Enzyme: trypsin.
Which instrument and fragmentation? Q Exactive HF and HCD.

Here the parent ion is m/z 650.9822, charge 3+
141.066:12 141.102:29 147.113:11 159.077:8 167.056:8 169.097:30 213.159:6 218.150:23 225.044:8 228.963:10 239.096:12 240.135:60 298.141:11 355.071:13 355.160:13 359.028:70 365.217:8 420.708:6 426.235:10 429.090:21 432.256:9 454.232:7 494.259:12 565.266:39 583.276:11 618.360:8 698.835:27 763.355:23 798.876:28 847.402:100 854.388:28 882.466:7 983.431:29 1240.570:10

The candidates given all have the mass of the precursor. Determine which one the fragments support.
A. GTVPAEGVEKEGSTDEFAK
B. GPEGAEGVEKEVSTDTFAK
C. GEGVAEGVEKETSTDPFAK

The answer is A. Match counts for b and y ions: 13 for A, 3 for B and 3 for C.

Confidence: 0.99
Interpreted peaks:
mz,ion
141.07,b2-H2O+
141.10,internal PA-CO
147.11,y1+
159.08,b2+
169.10,internal PA
218.15,y2+
240.14,b3-H2O+
298.14,internal PAE
355.16,internal PAEG
365.22,y3+
426.24,b5+
454.23,internal PAEGV
494.26,y4+
565.27,y16+++
583.28,internal PAEGVE
698.84,y13++
763.36,y14++
798.88,y15++
847.40,y16++
854.39,y8+
983.43,y9+
1240.57,y11+